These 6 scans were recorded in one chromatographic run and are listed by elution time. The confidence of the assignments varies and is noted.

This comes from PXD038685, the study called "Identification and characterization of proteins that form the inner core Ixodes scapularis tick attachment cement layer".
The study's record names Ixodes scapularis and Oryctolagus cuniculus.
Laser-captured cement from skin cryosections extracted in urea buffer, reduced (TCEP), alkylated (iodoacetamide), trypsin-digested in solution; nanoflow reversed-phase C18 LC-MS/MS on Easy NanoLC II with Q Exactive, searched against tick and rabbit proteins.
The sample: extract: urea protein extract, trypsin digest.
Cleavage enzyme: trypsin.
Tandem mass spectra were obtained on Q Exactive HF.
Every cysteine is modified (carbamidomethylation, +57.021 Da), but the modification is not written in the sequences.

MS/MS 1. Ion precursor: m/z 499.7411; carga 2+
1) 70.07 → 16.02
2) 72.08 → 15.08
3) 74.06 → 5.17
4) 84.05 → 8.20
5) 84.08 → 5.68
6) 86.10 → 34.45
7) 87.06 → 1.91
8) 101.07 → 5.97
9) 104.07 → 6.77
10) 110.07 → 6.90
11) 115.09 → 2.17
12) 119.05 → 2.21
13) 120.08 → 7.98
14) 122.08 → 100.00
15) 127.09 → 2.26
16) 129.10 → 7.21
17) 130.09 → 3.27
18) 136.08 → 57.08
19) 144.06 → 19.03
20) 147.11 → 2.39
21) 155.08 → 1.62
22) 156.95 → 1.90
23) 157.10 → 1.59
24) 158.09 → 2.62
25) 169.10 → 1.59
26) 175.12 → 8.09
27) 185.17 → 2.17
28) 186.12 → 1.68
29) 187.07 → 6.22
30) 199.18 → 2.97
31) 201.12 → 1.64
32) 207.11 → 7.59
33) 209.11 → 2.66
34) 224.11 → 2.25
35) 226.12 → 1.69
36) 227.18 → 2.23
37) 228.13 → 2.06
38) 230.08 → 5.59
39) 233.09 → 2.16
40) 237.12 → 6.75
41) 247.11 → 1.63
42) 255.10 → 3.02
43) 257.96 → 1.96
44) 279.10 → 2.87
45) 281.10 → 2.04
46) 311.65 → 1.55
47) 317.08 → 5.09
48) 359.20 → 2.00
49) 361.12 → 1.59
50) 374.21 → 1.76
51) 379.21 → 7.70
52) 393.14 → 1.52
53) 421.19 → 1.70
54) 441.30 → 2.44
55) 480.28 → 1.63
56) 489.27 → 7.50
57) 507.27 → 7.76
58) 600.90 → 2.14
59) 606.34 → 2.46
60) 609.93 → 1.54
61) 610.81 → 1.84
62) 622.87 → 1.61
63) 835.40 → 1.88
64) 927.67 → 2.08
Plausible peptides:
- YN(+0.98)NVQGFR [moderate, 80%]
- something else [very weak, 20%]
Peak annotations: immonium V at 72.08 | immonium Q-NH3 at 84.05 | immonium N at 87.06 | immonium Q at 101.07 | immonium F at 120.08 | immonium Y at 136.08 | y1-NH3+ at 158.09 | y1+ at 175.12 | b2+ at 279.10 | y3+ at 379.21 | b3+ at 393.14 | y4+ at 507.27 | y5+ at 606.34 | y7+ at 835.40

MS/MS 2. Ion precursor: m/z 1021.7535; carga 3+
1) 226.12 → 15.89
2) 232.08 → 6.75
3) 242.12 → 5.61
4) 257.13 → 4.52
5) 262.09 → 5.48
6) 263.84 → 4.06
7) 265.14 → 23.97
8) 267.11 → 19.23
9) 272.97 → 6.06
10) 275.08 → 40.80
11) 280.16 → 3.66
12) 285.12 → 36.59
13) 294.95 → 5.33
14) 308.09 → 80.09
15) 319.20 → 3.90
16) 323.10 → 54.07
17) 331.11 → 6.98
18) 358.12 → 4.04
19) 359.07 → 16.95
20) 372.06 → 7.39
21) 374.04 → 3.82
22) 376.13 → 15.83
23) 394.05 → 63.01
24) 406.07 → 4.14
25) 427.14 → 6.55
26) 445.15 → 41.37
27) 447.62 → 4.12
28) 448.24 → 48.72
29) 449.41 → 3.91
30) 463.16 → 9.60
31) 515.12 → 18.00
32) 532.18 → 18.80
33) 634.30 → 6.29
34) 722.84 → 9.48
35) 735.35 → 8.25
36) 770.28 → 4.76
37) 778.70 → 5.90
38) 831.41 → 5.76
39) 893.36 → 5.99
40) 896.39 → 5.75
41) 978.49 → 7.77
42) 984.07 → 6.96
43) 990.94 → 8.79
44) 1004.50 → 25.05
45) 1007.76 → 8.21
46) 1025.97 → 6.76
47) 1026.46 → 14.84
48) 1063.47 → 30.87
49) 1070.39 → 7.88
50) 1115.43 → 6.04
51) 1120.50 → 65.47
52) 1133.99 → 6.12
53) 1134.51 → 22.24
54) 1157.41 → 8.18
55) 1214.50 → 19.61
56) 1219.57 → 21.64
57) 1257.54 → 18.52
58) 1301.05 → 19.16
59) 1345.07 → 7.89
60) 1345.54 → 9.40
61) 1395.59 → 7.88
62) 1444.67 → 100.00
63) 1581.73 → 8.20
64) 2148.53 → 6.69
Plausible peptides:
- (+43.01)-ACTSSSCSEATCHHPQVGPACTADCIR [strong, 90%]
Mass error: +7.5 ppm; Taxon: Ixodes scapularis
Peak annotations: int PQ at 226.12 | int AC at 232.08 | int CT at 262.09 | b2+ at 275.08 | b3-H2O+ at 358.12 | b3+ at 376.13 | b4-H2O+ at 445.15 | y3+ at 448.24 | b4+ at 463.16 | b5-H2O+ at 532.18 | y5+ at 634.30 | y13++ at 722.84 | y6+ at 735.35 | y18++ at 1025.97 | y9+ at 1063.47 | y10+ at 1120.50 | y20++ at 1133.99 | y11+ at 1219.57 | y22++ at 1257.54 | y23++ at 1301.05 | y13+ at 1444.67 | y14+ at 1581.73

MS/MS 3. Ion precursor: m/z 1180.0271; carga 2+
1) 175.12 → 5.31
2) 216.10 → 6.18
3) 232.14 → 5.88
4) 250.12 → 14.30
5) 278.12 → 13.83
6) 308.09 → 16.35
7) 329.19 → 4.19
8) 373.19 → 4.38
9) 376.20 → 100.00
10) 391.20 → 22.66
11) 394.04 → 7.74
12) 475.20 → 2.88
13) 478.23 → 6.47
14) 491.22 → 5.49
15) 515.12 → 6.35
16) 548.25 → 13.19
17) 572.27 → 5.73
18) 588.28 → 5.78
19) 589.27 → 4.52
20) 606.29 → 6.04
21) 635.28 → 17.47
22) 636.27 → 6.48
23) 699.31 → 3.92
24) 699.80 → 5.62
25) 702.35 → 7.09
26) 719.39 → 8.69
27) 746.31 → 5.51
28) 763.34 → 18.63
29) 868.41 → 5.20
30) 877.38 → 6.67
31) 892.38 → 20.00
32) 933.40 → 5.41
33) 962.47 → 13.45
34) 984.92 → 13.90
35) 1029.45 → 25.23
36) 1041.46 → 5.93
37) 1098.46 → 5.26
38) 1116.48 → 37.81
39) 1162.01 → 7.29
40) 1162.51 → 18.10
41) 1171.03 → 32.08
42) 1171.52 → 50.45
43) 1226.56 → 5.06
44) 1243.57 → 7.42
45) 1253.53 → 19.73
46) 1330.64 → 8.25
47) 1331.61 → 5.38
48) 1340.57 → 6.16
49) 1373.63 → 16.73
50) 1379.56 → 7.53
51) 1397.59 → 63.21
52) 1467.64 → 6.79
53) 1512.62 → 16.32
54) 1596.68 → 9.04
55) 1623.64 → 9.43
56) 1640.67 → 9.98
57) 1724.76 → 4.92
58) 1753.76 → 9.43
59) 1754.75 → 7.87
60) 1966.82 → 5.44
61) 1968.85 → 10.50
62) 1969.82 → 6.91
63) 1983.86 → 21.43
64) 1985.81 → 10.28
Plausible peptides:
- NYLSQLQDGSHSHEQSGDGSGR [very strong, 99%]
Mass error: +7.4 ppm; Taxon: Ixodes scapularis
Peak annotations: y1+ at 175.12 | int SQ at 216.10 | y2+ at 232.14 | a2+ at 250.12 | b2+ at 278.12 | int LSQ at 329.19 | b3-H2O+ at 373.19 | y4+ at 376.20 | b3+ at 391.20 | b4+ at 478.23 | y5+ at 491.22 | y6+ at 548.25 | b5-H2O+ at 588.28 | b5-NH3+ at 589.27 | b5+ at 606.29 | y7+ at 635.28 | b6-NH3+ at 702.35 | y8-NH3+ at 746.31 | y8+ at 763.34 | y17++ at 877.38 | y9+ at 892.38 | b8+ at 962.47 | y19++ at 984.92 | y10+ at 1029.45 | y20++ at 1041.46 | y11-H2O+ at 1098.46 | y11+ at 1116.48 | precursor-H2O++ at 1171.03 | precursor-NH3++ at 1171.52 | b11-NH3+ at 1226.56 | b11+ at 1243.57 | y12+ at 1253.53 | y13+ at 1340.57 | y14-H2O+ at 1379.56 | y14+ at 1397.59 | y15+ at 1512.62 | b14+ at 1596.68 | y16-NH3+ at 1623.64 | y16+ at 1640.67 | b15+ at 1724.76 | y17+ at 1753.76 | b18-NH3+ at 1966.82 | y19+ at 1968.85 | b18+ at 1983.86

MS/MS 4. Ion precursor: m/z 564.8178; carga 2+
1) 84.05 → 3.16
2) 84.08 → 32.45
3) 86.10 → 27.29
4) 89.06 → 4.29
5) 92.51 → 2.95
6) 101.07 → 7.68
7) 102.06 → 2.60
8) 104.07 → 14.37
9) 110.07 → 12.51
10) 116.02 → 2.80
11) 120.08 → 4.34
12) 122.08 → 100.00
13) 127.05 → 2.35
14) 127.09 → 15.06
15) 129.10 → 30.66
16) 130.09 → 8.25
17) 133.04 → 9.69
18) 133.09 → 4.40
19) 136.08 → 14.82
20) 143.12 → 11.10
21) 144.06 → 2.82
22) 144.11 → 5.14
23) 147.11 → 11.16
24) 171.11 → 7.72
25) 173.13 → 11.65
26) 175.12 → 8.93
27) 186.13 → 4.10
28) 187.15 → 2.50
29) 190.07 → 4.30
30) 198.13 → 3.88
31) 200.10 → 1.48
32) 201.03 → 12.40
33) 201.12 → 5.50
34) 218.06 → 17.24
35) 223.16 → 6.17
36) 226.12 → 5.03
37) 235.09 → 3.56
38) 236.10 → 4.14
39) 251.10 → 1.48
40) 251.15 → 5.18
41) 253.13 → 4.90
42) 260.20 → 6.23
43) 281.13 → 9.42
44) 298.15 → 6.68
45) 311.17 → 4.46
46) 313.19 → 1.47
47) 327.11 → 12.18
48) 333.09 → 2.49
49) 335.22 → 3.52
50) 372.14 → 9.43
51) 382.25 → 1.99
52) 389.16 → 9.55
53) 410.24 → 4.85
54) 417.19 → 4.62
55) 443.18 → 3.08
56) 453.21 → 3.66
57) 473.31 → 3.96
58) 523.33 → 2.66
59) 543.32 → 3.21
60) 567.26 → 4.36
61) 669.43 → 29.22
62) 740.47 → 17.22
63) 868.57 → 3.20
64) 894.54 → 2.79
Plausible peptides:
- GCK(+43.01)APVNVLK [strong, 90%]
Mass error: +7.9 ppm
Peak annotations: immonium K-NH3 at 84.08 | immonium L/I at 86.10 | y1-H2O+ at 129.10 | y1-NH3+ at 130.09 | immonium C(cam) at 133.04 | y1+ at 147.11 | a2+ at 190.07 | b2+ at 218.06 | y2+ at 260.20 | int PVN at 311.17 | int VNV at 313.19 | y6++ at 335.22 | b3-NH3+ at 372.14 | b3+ at 389.16 | int PVNV at 410.24 | b4-NH3+ at 443.18 | y4+ at 473.31 | int PVNVL at 523.33 | y6+ at 669.43 | y7+ at 740.47 | y8-NH3+ at 894.54

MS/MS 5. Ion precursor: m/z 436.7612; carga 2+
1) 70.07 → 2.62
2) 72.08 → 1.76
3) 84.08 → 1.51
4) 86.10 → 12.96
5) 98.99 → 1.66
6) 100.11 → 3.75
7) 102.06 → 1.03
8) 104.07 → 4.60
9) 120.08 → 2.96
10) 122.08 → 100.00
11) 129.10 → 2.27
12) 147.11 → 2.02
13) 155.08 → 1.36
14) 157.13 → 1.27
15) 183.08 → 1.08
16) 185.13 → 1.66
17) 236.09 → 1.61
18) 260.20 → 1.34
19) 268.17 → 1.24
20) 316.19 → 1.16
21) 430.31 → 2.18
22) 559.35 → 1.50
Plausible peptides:
- EAIEAVLK [moderate, 80%]
- something else [very weak, 20%]
Peak annotations: immonium V at 72.08 | immonium K-NH3 at 84.08 | immonium L/I at 86.10 | a1+ at 102.06 | y1-H2O+ at 129.10 | y1+ at 147.11 | b2-H2O+ at 183.08 | y2+ at 260.20 | y4+ at 430.31 | y5+ at 559.35

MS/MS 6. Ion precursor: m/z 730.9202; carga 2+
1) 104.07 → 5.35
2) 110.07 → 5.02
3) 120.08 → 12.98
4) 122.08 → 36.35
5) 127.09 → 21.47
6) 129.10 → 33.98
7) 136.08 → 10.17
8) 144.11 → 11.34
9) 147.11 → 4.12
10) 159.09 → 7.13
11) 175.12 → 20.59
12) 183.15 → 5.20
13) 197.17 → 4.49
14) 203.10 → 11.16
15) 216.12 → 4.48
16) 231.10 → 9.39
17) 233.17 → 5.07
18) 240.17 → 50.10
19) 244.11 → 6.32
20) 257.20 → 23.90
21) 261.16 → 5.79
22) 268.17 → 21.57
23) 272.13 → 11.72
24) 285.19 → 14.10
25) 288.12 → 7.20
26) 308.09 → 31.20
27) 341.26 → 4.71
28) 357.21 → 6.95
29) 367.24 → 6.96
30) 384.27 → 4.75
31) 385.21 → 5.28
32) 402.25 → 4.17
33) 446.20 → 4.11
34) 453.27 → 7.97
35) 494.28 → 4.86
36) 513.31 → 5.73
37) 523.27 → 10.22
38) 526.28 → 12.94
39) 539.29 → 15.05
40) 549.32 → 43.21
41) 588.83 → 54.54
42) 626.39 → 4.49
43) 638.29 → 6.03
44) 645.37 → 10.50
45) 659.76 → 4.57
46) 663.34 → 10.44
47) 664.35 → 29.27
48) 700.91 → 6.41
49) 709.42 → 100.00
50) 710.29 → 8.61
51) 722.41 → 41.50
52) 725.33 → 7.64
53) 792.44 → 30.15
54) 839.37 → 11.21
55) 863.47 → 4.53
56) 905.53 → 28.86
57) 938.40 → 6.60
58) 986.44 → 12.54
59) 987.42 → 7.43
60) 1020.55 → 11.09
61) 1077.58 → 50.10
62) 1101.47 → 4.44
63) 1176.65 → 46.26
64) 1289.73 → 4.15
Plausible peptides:
- K(+43.01)IVGDIKDFQVR [moderate, 75%]
- (+43.01)-KIVGDIKDFQVR [very weak, 15%]
Same sequence; the site is what is uncertain.
Peak annotations for the first candidate: immonium F at 120.08 | a1+ at 144.11 | y1+ at 175.12 | a2+ at 257.20 | b2-NH3+ at 268.17 | int VGD at 272.13 | b2+ at 285.19 | int DIK at 357.21 | b3-NH3+ at 367.24 | b3+ at 384.27 | int IVGD at 385.21 | y3+ at 402.25 | y7++ at 453.27 | y9++ at 539.29 | y4+ at 549.32 | y10++ at 588.83 | y11++ at 645.37 | y5+ at 664.35 | precursor-NH3++ at 722.41 | y6+ at 792.44 | y7+ at 905.53 | y8+ at 1020.55 | y9+ at 1077.58 | y10+ at 1176.65 | y11+ at 1289.73